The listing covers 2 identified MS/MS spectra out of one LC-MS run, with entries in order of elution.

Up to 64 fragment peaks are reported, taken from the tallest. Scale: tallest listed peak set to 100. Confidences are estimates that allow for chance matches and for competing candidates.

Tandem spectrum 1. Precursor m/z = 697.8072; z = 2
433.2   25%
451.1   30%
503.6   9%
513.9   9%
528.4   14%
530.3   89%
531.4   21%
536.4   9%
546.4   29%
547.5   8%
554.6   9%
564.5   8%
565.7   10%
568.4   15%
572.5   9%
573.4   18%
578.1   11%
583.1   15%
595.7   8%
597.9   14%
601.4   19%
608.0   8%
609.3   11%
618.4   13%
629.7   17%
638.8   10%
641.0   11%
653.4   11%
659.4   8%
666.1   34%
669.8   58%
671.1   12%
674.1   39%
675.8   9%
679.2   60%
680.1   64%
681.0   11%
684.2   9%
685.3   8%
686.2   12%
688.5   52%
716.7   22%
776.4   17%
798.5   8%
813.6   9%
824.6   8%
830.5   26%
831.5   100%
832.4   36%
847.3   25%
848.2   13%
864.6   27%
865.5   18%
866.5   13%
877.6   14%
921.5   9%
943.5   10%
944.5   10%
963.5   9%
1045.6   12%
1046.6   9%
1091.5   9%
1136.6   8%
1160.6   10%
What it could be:
1. SFDTIDN(+0.98)APEER, probability 98%
Precursor neutral mass: 1393.600 Da
Annotated peaks: [(433.2, "y3 or b4-H2O"), (451.1, "b4"), (530.3, "y4"), (531.4, "y4 isotope"), (536.4, "a5"), (546.4, "b5-H2O"), (547.5, "b5-H2O isotope"), (564.5, "b5"), (601.4, "y5"), (679.2, "b6"), (688.5, "precursor-H2O^2"), (776.4, "b7-H2O"), (831.5, "y7"), (832.4, "y7 isotope"), (847.3, "b8-H2O"), (848.2, "b8-H2O isotope"), (944.5, "y8 or b9-H2O"), (1045.6, "y9"), (1046.6, "y9 isotope"), (1091.5, "b10"), (1160.6, "y10")]

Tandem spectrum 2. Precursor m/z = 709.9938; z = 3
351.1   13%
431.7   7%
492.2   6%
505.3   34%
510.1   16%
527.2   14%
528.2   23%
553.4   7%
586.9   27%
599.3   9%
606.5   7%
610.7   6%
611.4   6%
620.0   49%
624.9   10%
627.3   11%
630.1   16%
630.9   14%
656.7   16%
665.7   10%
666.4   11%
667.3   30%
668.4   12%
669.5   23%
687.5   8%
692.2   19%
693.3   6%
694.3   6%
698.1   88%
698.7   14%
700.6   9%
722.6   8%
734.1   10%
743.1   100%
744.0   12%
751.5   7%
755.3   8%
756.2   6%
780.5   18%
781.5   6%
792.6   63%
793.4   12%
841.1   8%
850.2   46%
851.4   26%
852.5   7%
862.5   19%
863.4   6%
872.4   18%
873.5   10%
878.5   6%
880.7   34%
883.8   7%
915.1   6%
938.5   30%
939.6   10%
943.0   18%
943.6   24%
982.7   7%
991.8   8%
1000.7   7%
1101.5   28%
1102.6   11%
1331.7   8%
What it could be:
1. QN(+0.98)GEDVFVHYSAINSN(+0.98)GFK, probability 95%
Precursor neutral mass: 2126.960 Da
Annotated peaks: [(351.1, "y3"), (505.3, "b9-H2O^2"), (527.2, "b5-H2O"), (528.2, "b5-NH3"), (553.4, "y5"), (586.9, "b10-H2O^2"), (620.0, "y11^2"), (667.3, "y6"), (668.4, "y6 isotope"), (669.5, "y12^2"), (743.1, "y13^2"), (780.5, "y7"), (781.5, "y7 isotope"), (792.6, "y14^2"), (850.2, "y15^2"), (872.4, "b8-H2O"), (873.5, "b8-H2O isotope"), (880.7, "b16-H2O^2"), (938.5, "y9"), (939.6, "y9 isotope"), (943.0, "y17^2"), (991.8, "b18^2 or y18-H2O^2"), (1000.7, "y18^2"), (1101.5, "y10"), (1102.6, "y10 isotope")]

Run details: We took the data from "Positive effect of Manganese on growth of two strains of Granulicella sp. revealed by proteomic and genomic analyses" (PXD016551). Sample species: Granulicella sp. Cells bead-beaten in TE buffer, cytosolic proteins separated by SDS-PAGE, lanes cut into 10 slices, in-gel trypsin digestion; EASY-nLC II 76 min gradient, LTQ Orbitrap Velos, data-dependent top-20 CID, positive mode. Sample details: strain: 5B5; genome: CP046444; material: cells (cytosolic protein extract); time: day 4 of growth; medium: PSYL5 medium. The proteins were cleaved with trypsin. MS instrument: LTQ Orbitrap Velos | fragmentation: CID. Expect fragment mass errors of up to 0.5 m/z.